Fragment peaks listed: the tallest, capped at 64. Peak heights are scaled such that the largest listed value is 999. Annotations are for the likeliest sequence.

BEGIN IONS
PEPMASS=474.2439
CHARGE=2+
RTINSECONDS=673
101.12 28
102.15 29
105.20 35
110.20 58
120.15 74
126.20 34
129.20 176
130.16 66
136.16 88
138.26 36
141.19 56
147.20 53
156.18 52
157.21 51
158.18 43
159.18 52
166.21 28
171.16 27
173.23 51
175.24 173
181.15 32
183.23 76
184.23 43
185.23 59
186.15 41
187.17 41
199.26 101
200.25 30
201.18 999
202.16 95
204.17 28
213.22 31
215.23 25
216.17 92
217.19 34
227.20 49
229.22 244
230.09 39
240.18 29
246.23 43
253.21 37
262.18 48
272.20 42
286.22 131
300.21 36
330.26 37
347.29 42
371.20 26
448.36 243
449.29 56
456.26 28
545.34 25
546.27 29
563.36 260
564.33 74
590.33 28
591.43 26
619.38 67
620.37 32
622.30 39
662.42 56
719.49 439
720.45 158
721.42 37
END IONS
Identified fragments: y1 +R = 175.24; y2 +A = 246.23; y3 +T = 347.29; y4 +T = 448.36; y5 +D = 563.36; y6 +V = 662.42; y7 +G = 719.49; b2 +DL = 229.22; b3 +G = 286.22; y3-NH3 = 330.26; y5-H2O = 545.34; a2 = 201.18; y4 iso1 = 449.29; y5 iso1 = 564.33; y7 iso1 = 720.45
Best hit: DLGVDTTAR, probability 99%
Elemental formula: C38H66N12O16; Explained intensity: 56%; Cleavages seen: 7 of 8; Species: Apis mellifera; Observed mass: 946.473 Da

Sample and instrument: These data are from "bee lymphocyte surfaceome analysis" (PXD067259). The sample under study is from Apis mellifera. Sample conditions: material: hemocytes; extract: cell-surface tryptic shaving peptides. Digestion of the proteins employed trypsin. MS2 spectra: HCD, acquired on Orbitrap Exploris 240. Expect fragment mass errors of up to 0.5 m/z.